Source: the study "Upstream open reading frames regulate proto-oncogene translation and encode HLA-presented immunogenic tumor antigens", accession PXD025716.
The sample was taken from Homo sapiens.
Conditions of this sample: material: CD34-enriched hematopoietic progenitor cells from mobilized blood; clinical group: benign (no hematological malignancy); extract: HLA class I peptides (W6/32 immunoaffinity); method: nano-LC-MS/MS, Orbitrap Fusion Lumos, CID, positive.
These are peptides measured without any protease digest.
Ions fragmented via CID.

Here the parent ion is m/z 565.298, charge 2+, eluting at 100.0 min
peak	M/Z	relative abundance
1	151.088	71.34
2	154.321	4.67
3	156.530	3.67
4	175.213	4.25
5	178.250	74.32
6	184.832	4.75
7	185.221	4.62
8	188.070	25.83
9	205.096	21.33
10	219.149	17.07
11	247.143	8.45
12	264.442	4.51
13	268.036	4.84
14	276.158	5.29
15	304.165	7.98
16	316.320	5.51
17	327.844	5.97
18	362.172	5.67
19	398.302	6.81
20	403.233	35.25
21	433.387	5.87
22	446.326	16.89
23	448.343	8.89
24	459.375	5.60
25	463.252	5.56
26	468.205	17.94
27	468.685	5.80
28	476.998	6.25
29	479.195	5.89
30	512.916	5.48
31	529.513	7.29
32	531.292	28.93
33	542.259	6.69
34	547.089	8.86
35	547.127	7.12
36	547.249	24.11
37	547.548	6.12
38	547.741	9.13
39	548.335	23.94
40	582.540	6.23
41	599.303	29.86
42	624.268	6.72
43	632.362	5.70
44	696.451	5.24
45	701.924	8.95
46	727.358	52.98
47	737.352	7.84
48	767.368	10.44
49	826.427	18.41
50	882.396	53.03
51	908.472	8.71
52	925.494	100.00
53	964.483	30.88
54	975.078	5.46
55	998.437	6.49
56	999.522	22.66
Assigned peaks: y1 205.096, y2 304.165, y3 403.233, b4-H2O 468.205, y4 531.292, b5 599.303, b6 727.358, b7 826.427, b8-NH3 908.472, b8 925.494
Assignment: EENLLQVVW
Est. probability: 0.99
Modifications: none
Formula: C52H80N12O16
Theoretical neutral mass: 1128.5815 Da
Intensity explained: 35%
Cleavages seen: 4 of 8
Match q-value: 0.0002
From protein: Exocyst complex component 1 (EXOC1, Q9NV70)